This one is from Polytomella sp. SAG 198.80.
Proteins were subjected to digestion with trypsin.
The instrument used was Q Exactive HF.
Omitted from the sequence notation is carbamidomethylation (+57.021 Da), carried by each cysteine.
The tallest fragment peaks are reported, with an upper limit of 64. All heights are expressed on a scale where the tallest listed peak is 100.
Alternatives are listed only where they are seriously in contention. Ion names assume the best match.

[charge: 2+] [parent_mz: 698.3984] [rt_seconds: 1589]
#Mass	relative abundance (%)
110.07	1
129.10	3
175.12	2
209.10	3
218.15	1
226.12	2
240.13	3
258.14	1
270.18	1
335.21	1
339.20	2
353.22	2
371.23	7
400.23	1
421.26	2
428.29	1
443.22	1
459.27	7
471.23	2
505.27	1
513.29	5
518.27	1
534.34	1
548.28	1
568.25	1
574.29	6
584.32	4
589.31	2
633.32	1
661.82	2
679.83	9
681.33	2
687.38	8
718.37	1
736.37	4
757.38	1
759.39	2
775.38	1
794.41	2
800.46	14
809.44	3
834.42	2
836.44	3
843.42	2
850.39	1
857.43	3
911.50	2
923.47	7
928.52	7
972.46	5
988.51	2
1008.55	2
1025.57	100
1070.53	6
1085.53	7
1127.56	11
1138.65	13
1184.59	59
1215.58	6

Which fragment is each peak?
{"y1+ +R": 175.12, "y4+ +AVN": 459.27, "y5+ +D": 574.29, "y6+ +I": 687.38, "y7+ +L": 800.46, "y8+ +Q": 928.52, "y9+ +P": 1025.57, "y9++": 513.29, "y10+ +L": 1138.65, "b2+ +EK": 258.14, "b3+ +L": 371.23, "y8-NH3+": 911.50, "y9-NH3+": 1008.55, "b2-H2O+": 240.13, "b3-H2O+": 353.22, "int PQ": 226.12, "int LPQ": 339.20}

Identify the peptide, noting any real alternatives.
EKLPQLIDAVNR 99%

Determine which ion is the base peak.
Ion y9+ is the peak at m/z 1025.57: the last 9 residues (PQLIDAVNR), charge 1+.

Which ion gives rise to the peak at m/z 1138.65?
The ion y10+ gives the peak at m/z 1138.65; it corresponds to the last 10 residues (LPQLIDAVNR), charge 1+.

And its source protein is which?
Phospho-2-dehydro-3-deoxyheptonate aldolase (PPAR00522_LOCUS17952, A0A7S0YNX8, Polytomella parva), residues 384 to 395 (shared; other genes: 1).